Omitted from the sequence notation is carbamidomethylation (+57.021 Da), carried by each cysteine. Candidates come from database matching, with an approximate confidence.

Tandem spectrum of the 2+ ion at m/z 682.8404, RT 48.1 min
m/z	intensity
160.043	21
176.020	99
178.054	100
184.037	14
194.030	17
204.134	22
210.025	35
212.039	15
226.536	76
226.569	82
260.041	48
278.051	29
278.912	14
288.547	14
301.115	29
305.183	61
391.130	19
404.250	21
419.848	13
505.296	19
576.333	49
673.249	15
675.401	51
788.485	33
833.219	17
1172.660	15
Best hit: ADNM(ox)ELVATVTGK
Certainty: very high
PTMs: oxidation on M4
Theoretical neutral mass: 1363.6653 Da
Cleavages seen: 8 of 12
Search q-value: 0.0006
Taxon: Fervidobacterium changbaicum
Peaks accounted for: 204.13 is y2, 301.12 is b3, 305.18 is y3, 391.13 is internal NM(ox)E, 404.25 is y4, 505.30 is y5, 576.33 is y6, 673.25 is b6-NH3, 675.40 is y7, 788.49 is y8

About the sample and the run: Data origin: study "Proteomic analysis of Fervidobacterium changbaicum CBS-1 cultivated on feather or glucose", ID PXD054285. The sample is from Fervidobacterium changbaicum. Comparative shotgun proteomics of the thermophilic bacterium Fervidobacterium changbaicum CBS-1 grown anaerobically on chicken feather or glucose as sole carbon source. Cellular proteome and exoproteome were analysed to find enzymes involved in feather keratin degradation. Proteins were cut into peptides with trypsin. Measurements were performed with Orbitrap Exploris 480 as the instrument.